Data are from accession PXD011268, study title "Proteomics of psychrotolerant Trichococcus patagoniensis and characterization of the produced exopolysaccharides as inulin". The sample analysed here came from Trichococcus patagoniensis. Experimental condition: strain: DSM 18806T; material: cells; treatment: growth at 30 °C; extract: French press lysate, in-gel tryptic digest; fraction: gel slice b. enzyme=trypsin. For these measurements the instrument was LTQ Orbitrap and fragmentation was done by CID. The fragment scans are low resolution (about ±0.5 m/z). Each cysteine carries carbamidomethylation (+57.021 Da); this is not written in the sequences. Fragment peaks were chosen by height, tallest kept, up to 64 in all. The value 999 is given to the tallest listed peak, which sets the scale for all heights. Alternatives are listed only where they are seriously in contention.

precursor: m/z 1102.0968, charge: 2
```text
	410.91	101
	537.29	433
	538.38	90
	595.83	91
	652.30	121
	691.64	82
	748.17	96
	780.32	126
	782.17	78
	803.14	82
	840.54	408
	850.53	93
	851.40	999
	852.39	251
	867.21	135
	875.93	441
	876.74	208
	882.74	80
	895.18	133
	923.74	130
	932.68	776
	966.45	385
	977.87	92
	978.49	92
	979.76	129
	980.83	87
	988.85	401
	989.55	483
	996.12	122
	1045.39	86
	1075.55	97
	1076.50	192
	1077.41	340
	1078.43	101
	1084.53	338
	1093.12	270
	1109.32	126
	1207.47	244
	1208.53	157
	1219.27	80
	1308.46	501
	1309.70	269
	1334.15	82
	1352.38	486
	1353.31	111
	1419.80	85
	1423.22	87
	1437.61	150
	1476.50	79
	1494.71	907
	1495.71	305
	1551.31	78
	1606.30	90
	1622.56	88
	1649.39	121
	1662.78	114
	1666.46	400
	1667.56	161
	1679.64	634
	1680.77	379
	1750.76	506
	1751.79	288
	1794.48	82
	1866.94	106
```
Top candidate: ILLIAGQGETLQDAQDKAYR (confident)
Mods: none | Theoretical neutral mass: 2202.1644 Da | Error: +6.6 ppm | Bond coverage: 16 of 19 | Protein: Phosphoribosylamine--glycine ligase (purD, A0A2T5IIJ8) | Precursor neutral mass: 2202.179 Da
Assignments:
| m/z | ion |
|---|---|
| 537.29 | y4 |
| 538.38 | y4 isotope |
| 652.30 | y5 |
| 748.17 | y13(2+) or b8-H2O |
| 780.32 | y6 |
| 840.54 | y15(2+) |
| 851.40 | y7 |
| 852.39 | y7 isotope |
| 875.93 | y16(2+) |
| 895.18 | b9 |
| 932.68 | y17(2+) |
| 966.45 | y8 |
| 978.49 | b10-H2O |
| 988.85 | y18(2+) |
| 1045.39 | y19(2+) |
| 1076.50 | y9-H2O |
| 1077.41 | y9-NH3 |
| 1078.43 | y9-NH3 isotope |
| 1093.12 | p-H2O(2+) |
| 1109.32 | b11 |
| 1207.47 | y10 |
| 1208.53 | y10 isotope |
| 1308.46 | y11 |
| 1437.61 | y12 |
| 1476.50 | y13-H2O |
| 1494.71 | y13 |
| 1495.71 | y13 isotope |
| 1622.56 | y14 |
| 1679.64 | y15 |
| 1680.77 | y15 isotope |
| 1750.76 | y16 |
| 1751.79 | y16 isotope |